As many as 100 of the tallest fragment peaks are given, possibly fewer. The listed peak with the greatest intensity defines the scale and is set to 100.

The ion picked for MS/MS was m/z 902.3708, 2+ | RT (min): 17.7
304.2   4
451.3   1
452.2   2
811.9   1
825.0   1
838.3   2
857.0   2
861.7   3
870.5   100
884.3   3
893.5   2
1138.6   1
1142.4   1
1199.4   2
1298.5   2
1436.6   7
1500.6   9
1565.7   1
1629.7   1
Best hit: [TMT6plex]-EM[Oxidation]VGGC[Carbamidomethyl]C[Carbamidomethyl]VC[Carbamidomethyl]SDER - fairly high
Modified residues: a TMT 6/10/11-plex tag on the N-terminus, oxidation on M2, carbamidomethylation on C6, carbamidomethylation on C7 and carbamidomethylation on C9 | Chemical formula: C65[13C]4H115N20[15N]O27S4 | Calculated monoisotopic mass: 1802.7259 Da | Mass error: +0.7 ppm | Explained intensity: 13% | Bond coverage: 5 of 12 | Source protein: Protein AF-17 (MLLT6, P55198) | Residues: 3-15 | Taxon: Homo sapiens | Neutral mass: 1802.727 Da | Order not fixed by the main ion series: E1-V3, G5-V8, C9-D11
Fragment assignments: b11 1500.6 | y2 304.2 | y10 1199.4 | b8 1138.6 | b12 1629.7 | y9 1142.4

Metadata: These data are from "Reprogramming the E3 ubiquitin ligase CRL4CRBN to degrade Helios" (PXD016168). The biological source of the sample is Homo sapiens. Sample details: run type: fraction series; strain: Jurkat; material: cells; health: T-cell acute lymphoblastic leukemia cell line; time: 4 hours; tmt channels: vehicle (DMSO) x3, ALV1 1 µM, ALV2 1 µM; fraction: 16. The peptides come from proteins digested with trypsin. Spectra were acquired by CID fragmentation; the instrument was Orbitrap Fusion Lumos. Low-resolution MS/MS; allow 0.5 m/z on fragment masses.